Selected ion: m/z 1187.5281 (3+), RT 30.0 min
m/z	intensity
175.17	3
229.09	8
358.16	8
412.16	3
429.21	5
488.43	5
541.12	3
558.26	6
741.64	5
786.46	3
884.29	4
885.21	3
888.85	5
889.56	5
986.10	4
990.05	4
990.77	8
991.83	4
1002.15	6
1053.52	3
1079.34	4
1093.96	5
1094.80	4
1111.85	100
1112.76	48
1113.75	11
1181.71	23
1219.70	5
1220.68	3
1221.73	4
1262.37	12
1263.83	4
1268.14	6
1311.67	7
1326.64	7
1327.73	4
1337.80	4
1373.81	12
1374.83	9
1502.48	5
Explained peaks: {"175.17": "y1", "786.46": "y14^2+", "986.10": "y19^2+", "1079.34": "y21^2+", "1268.14": "y25^2+", "1502.48": "y30^2+", "1002.15": "y30^3+", "1111.85": "y33^3+", "229.09": "b2", "358.16": "b3", "429.21": "b4", "558.26": "b5", "412.16": "b4-NH3", "541.12": "b5-NH3", "1181.71": "precursor-H2O^3+"}
First choice: NNEAEPSGNLYSGAADGGADVKPQSGDTENQQSPR
Est. probability: 90%
Molecular formula: C143H222N46O61
Monoisotopic mass: 3559.5684 Da
Share of listed intensity explained: 50%
Cleavages seen: 9 of 34
Measured neutral mass: 3559.562 Da
Stretches of unproven order: P6-L10, Y11-A14, A15-D16, G17-V21, K22-P34

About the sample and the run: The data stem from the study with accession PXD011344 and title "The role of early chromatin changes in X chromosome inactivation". The sample was sourced from Mus musculus. Sample details: strain: TX1072 female embryonic stem cell line or derived clone; material: embryonic stem cell nuclear extract; extract: anti-FLAG immunoprecipitation, on-bead digest. Digested with trypsin. These are HCD spectra acquired on Orbitrap Fusion. Low-resolution MS/MS; allow 0.5 m/z on fragment masses.